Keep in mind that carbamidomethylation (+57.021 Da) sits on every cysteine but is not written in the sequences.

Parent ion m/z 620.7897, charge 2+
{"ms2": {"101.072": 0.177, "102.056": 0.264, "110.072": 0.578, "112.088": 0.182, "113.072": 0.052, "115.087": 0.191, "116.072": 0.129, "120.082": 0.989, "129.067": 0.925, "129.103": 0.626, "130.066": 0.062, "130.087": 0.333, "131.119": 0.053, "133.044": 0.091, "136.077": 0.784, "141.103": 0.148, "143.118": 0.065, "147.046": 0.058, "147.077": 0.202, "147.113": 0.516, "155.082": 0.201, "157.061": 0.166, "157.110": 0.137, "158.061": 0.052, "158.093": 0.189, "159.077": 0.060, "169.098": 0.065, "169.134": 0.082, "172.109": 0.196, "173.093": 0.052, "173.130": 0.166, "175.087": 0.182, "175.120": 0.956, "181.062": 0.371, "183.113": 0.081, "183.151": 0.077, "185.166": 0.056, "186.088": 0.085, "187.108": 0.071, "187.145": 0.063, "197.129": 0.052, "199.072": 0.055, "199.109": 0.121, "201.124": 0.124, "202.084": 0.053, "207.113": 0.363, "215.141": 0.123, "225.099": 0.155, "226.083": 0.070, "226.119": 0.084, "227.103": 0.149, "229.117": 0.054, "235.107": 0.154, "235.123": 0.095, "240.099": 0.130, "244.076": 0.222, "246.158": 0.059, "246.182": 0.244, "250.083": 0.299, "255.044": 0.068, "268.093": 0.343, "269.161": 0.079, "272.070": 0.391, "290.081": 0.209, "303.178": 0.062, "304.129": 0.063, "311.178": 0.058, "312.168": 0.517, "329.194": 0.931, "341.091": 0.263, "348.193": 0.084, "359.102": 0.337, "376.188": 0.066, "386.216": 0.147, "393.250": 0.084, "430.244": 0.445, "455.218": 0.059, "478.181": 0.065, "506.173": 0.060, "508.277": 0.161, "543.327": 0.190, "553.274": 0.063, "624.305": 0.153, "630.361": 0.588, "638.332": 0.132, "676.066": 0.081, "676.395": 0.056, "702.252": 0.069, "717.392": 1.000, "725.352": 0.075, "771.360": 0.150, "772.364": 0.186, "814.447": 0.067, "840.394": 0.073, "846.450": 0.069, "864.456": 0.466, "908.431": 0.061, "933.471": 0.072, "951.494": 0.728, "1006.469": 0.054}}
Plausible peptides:
- ECSFSSLTPGR | near certain
Chemical formula: C51H81N15O19S
Monoisotopic mass: 1239.5554 Da
Precursor mass error: +7.6 ppm
Bond coverage: 8 of 10
Measured neutral mass: 1239.565 Da
Fragment ions: y7 (717.392), F immonium (120.082), y1 (175.120), y3 (329.194), y9 (951.494), y6 (630.361), y3-NH3 (312.168), y8 (864.456), y4 (430.244), b2-H2O (272.070), b3-H2O (359.102), a1 (102.056), b2 (290.081), y5 (543.327), y1-NH3 (158.093), R-NH3 immonium (112.088), y1-H2O (157.110), C(cam) immonium (133.044), y8-H2O (846.450), b4-H2O (506.173)

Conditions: The sample comes from Homo sapiens. Experimental condition: strain: HUVEC (primary human umbilical vein endothelial cells); material: endothelial cells; treatment: interleukin 1-beta; extract: cytoplasmic fraction; method: Q Exactive, data-dependent acquisition, label-free. Protease for the digest: trypsin. MS/MS fragmentation: HCD.